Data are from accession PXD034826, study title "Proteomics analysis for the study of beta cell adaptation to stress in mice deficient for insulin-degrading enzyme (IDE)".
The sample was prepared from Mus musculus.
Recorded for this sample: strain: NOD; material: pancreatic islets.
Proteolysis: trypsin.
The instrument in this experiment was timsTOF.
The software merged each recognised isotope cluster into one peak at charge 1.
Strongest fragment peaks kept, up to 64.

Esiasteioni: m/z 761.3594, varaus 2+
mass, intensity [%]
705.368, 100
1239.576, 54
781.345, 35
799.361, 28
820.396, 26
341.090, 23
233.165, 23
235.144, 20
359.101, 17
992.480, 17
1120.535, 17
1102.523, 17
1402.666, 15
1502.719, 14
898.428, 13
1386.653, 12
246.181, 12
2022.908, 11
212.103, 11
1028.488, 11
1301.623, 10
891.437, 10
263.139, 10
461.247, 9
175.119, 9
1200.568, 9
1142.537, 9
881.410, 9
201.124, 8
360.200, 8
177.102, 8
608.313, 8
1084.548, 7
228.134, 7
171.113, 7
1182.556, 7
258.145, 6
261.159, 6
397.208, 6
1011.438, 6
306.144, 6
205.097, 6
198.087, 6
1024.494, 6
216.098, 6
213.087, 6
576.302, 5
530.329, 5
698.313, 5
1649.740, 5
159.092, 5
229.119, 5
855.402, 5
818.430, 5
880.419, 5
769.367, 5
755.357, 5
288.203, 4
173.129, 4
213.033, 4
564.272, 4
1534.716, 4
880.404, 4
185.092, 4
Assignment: SNTVQTADPFTGAGR (90%)
Monoisotopic mass: 1520.7219 Da; Precursor mass error: -11.6 ppm; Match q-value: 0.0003; Measured neutral mass: 1520.704 Da; Specificity: one end was not made by the enzyme; Residues whose order the peaks leave open: S1-V4, G12-G14
Peak identities:
y7 705.368
b8-H2O 799.361
y8 820.396
y10 992.480
y11 1120.535
y11-H2O 1102.523
y9 891.437
y5 461.247
y1 175.119
y4 360.200
y6 608.313
int FTG 306.144